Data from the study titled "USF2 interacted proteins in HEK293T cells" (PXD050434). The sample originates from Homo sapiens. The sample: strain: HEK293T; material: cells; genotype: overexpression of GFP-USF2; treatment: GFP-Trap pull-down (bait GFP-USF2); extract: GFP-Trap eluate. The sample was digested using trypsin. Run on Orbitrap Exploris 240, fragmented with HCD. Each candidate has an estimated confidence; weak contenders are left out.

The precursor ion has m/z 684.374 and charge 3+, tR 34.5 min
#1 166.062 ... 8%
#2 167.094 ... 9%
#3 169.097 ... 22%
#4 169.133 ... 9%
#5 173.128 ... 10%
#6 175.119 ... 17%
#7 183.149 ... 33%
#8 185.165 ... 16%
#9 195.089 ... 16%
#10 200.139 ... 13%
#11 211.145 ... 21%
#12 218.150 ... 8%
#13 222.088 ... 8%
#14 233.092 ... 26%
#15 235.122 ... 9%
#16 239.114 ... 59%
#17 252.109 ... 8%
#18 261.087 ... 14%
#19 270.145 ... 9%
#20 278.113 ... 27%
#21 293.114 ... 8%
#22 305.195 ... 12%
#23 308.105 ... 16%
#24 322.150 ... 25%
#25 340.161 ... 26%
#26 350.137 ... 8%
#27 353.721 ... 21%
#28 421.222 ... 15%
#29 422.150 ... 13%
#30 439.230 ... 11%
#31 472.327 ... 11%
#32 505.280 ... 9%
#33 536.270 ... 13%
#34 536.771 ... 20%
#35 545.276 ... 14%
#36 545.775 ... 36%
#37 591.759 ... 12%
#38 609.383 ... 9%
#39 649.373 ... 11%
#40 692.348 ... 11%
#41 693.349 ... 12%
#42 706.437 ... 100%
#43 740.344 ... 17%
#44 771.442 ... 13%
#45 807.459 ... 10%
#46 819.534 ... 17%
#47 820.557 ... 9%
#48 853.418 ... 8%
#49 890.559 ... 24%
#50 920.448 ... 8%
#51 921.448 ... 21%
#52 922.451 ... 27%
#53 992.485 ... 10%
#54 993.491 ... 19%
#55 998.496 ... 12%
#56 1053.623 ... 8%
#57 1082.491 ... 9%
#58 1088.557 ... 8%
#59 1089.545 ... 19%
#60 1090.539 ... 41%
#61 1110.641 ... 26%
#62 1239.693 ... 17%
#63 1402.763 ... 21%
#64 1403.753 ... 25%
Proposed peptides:
  THTVPIYEGYALPHAILR 99%
Formula: C96H147N25O25
Theoretical neutral mass: 2050.1000 Da
Explained intensity: 38%
Cleavages seen: 12 of 17
Specificity: one end was not made by the enzyme
Fragment assignments: 706.437 -> y6, 239.114 -> b2, 340.161 -> b3, 1110.641 -> y10, 322.150 -> b3-H2O, 890.559 -> y8, 353.721 -> y6 2+, 1402.763 -> y12, 175.119 -> y1, 1239.693 -> y11, 421.222 -> b4-H2O, 998.496 -> b9, 305.195 -> y5 2+, 472.327 -> y4, 439.230 -> b4, 649.373 -> b6, 609.383 -> y5, 350.137 -> int YEG, 1053.623 -> y9